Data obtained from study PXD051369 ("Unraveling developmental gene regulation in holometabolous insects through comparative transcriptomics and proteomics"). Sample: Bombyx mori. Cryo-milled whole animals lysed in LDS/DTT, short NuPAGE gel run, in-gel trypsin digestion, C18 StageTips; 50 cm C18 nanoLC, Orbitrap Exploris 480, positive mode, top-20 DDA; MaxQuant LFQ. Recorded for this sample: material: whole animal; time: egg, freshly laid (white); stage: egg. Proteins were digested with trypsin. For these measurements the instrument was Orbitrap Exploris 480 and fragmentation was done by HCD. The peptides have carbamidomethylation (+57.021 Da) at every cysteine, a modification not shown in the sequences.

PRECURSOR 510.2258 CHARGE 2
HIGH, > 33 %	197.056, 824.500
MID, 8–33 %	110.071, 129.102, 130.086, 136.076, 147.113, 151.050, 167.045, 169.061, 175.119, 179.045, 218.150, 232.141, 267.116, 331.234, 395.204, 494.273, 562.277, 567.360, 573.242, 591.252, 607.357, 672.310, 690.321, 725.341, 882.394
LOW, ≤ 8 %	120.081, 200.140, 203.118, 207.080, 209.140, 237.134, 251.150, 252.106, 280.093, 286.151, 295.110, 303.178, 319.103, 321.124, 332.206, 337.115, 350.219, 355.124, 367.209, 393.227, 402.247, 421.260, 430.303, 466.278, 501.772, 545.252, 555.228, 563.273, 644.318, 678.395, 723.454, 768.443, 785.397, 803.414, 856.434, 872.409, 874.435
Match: M[+15.9949]FYCVQR (probable)
Mods: oxidation on M1; Elemental formula: C44H66N12O12S2; Calculated monoisotopic mass: 1018.4365 Da; Precursor mass error: +0.6 ppm; Matched intensity: 14%; Bond coverage: 6 of 6; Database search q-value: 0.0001; Measured neutral mass: 1018.437 Da
Fragment matches:
120.081 Imm-F
136.076 Imm-Y
175.119 y1
267.116 a2
286.151 y2-NH3
295.110 b2
303.178 y2
402.247 y3
545.252 y4-NH3
562.277 y4
725.341 y5
872.409 y6